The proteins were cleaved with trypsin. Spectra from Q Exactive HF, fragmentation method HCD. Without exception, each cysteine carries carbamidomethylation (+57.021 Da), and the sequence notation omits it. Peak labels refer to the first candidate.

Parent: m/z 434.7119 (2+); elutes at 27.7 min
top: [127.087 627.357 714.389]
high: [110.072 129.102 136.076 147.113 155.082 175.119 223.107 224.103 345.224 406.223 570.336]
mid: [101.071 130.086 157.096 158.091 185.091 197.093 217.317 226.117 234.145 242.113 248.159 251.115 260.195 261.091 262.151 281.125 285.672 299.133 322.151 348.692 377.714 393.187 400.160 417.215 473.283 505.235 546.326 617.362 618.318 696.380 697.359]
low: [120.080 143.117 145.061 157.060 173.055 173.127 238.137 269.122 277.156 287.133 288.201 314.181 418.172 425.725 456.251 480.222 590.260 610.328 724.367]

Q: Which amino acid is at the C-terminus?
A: The residue is arginine (R).

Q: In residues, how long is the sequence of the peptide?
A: 7 residues.

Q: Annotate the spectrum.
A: 101.071 is immonium Q; 136.076 is immonium Y; 158.091 is y1-NH3; 175.119 is y1; 223.107 is a2; 262.151 is y2; 505.235 is y4; 618.318 is y5

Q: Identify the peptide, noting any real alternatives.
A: SYIQDSR [good]
Likely interfering peptide: GPSGPQGIR, charge 2, m/z 434.74; its peaks: 155.082 is b2; 242.113 is b3; 288.201 is y2; 299.133 is b4; 345.224 is y3; 473.283 is y4; 570.336 is y5; 627.357 is y6; 714.389 is y7